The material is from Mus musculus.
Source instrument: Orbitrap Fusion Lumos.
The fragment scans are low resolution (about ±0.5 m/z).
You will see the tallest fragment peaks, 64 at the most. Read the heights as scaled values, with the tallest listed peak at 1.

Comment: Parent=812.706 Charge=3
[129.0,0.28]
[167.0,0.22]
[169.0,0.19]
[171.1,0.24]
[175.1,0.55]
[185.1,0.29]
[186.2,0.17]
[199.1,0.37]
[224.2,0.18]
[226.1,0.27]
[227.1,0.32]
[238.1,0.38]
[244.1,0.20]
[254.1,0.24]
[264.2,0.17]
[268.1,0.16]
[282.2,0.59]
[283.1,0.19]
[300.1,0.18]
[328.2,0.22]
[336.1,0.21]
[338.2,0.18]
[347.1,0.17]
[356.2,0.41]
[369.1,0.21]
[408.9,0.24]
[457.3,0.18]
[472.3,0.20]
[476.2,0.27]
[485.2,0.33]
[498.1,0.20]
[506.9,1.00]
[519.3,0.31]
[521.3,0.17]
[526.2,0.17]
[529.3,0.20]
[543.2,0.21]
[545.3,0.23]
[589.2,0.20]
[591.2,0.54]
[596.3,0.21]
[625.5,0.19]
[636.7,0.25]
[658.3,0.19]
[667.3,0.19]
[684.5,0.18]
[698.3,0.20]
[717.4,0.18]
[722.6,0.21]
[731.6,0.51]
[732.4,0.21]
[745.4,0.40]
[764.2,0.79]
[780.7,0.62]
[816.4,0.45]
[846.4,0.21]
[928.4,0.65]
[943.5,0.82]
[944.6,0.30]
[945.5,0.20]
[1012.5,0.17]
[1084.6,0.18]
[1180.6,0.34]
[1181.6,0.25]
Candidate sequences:
1. AAPTTSSSSSPPSPAS(ph)PTSLNQGAR [85%]
2. AAPTTSSSSSPPS(ph)PASPTSLNQGAR [10%]
Same sequence; the site is what is uncertain.
Calculated monoisotopic mass: 2435.0966 Da | Bond coverage: 6 of 24 | From protein: Sickle tail protein (Skt, A2AQ25) | Residues whose order the peaks leave open: A1-S6, S7-S16, P17-T18, N21-A24
Marked peaks under the best match: [(175.1, "y1"), (472.3, "y9^2"), (506.9, "y10-H3PO4^2"), (529.3, "b6"), (545.3, "y5"), (591.2, "y11^2 or y12-H3PO4^2"), (658.3, "y6"), (698.3, "b16-H3PO4^2"), (731.6, "y15-H3PO4^2 or y14^2"), (745.4, "y7"), (846.4, "y8 or b18^2"), (943.5, "y9"), (944.6, "y9 M+1"), (1012.5, "y10-H3PO4")]